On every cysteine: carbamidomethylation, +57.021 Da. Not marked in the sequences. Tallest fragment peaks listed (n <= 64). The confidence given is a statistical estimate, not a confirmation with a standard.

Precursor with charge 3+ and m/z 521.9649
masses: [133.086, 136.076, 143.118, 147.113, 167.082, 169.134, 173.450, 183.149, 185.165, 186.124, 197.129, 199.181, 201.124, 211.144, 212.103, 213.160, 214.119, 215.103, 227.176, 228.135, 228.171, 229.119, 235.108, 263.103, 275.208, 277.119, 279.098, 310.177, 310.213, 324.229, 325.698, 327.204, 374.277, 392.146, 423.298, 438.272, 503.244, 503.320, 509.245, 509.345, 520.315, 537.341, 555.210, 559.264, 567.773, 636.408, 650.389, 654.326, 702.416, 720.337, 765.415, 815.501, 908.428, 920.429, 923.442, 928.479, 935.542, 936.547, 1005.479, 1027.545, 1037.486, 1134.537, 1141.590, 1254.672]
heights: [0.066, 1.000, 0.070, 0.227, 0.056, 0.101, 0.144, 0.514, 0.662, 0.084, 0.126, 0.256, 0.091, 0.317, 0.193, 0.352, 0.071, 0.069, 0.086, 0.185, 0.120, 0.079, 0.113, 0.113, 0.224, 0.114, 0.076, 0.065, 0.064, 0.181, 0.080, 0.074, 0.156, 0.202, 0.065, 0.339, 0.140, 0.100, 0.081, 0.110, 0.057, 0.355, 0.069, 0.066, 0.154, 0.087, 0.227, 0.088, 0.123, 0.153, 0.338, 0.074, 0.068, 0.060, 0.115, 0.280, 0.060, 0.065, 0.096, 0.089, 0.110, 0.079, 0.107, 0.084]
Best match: VPILNVYDFEVKK, 0.99
Modifications: none | Chemical formula: C75H118N16O20 | Share of listed intensity explained: 47% | Bond coverage: 11 of 12 | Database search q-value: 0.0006 | Source protein: Antibiotic biosynthesis monooxygenase (HMPREF0397_0842, D5RCA7) | Position in protein: 20-32 | Species: Fusobacterium nucleatum | Order not fixed by the main ion series: V1-P2
Assignments: Y immonium at 136.076; y1 at 147.113; a2 at 169.134; b2 at 197.129; y2 at 275.208; b3 at 310.213; internal PIL at 324.229; y5(2+) at 325.698; internal LNV at 327.204; y3 at 374.277; internal DFE at 392.146; b4 at 423.298; internal PILN at 438.272; y4 at 503.320; a5 at 509.345; b5-NH3 at 520.315; b5 at 537.341; internal YDFE at 555.210; b6 at 636.408; y5 at 650.389; y6 at 765.415; y7 at 928.479; y8 at 1027.545; y9 at 1141.590; y10 at 1254.672

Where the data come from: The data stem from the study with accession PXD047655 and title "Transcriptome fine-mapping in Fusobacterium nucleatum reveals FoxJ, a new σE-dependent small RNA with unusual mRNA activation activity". Taxon: Fusobacterium nucleatum subsp. nucleatum ATCC 23726. Gel band excision with in-gel trypsin digestion, or reduction/alkylation, acetone precipitation, Lys-C/trypsin digestion of total protein; nanoLC-MS/MS on Orbitrap Fusion ETD with EASY-nLC 1000; MaxQuant label-free quantification. Sample conditions: strain: ATCC 23726; material: cells; genome: NZ_CP028109.1. Enzyme used for proteolysis: trypsin. The fragmentation method was HCD, and the measurements were made on Orbitrap Fusion.